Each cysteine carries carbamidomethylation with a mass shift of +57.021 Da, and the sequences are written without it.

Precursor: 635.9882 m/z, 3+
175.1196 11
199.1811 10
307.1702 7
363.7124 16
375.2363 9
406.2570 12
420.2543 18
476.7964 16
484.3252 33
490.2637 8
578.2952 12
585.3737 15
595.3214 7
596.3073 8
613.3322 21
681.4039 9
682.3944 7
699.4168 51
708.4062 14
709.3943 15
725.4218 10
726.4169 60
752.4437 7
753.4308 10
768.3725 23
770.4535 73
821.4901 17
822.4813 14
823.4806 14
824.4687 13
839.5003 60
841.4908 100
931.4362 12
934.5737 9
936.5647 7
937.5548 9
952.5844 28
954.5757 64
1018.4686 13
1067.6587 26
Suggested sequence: EK[Acetyl]LK[Acetyl]AAYSYMFDSLR
Conf.: very weak, 35%
Precursor neutral mass: 1904.943 Da
Fragment assignments: y6 at 768.37 | y8 at 1018.47 | y7 at 931.44 | y1 at 175.12 | b6 at 725.42 | y3 at 375.24 | y4 at 490.26

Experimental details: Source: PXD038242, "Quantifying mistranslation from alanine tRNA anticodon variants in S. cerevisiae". Origin (species): Saccharomyces cerevisiae. Conditions of this sample: material: cells; medium: medium lacking leucine and uracil. The proteins were cleaved with trypsin. MS/MS on Orbitrap Eclipse, fragmentation by HCD.